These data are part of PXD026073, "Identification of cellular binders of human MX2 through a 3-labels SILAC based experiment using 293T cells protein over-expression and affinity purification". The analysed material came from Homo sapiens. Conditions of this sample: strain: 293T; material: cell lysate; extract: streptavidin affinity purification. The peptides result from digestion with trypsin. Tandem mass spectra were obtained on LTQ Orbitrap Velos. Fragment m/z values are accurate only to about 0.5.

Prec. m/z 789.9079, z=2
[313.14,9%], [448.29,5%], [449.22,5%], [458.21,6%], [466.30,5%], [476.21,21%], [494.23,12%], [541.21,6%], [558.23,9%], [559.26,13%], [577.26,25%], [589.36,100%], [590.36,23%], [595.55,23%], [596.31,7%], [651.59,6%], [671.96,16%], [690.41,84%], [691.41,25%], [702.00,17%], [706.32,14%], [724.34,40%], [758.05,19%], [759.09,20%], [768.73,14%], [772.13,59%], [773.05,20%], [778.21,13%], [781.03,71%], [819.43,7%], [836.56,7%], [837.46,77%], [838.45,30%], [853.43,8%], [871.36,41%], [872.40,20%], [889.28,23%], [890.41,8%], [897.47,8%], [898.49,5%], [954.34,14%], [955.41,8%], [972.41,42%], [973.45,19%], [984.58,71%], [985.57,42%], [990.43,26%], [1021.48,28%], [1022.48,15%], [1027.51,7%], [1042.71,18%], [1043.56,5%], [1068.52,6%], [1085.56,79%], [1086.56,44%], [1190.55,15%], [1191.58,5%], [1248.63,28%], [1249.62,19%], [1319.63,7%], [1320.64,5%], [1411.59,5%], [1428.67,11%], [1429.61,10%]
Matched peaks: 589.36 y5, 690.41 y6, 837.46 y7, 984.58 y8, 1085.56 y9, 1248.63 y10, 1319.63 y11, 494.23 b5, 889.28 b8, 990.43 b9, 1428.67 b13, 819.43 y7-H2O, 1068.52 y9-NH3, 702.00 y12-H2O++, 313.14 b4-H2O, 476.21 b5-H2O, 577.26 b6-H2O, 724.34 b7-H2O, 871.36 b8-H2O, 972.41 b9-H2O, 1411.59 b13-NH3, 466.30 a5, 781.03 p-H2O++, 590.36 y5 iso1, 691.41 y6 iso1, 838.45 y7 iso1, 872.40 b8-H2O iso1, 890.41 b8 iso1, 973.45 b9-H2O iso1, 985.57 y8 iso1, 1086.56 y9 iso1, 1249.62 y10 iso1, 1320.64 y11 iso1, 1429.61 b13 iso1
Suggested sequence: TGTAYTFFTPNNIK[Label:2H(4)], probability 99%
PTMs: a SILAC label on K14 | Elemental formula: C73H103[2H]4N17O22 | Monoisotopic mass: 1577.8028 Da | Precursor error: -1.0 ppm | Explained intensity: 73% | Bonds covered: 8 of 13 | Protein match: Probable ATP-dependent RNA helicase DDX5 (DDX5, P17844) | Species: Homo sapiens | Measured neutral mass: 1577.801 Da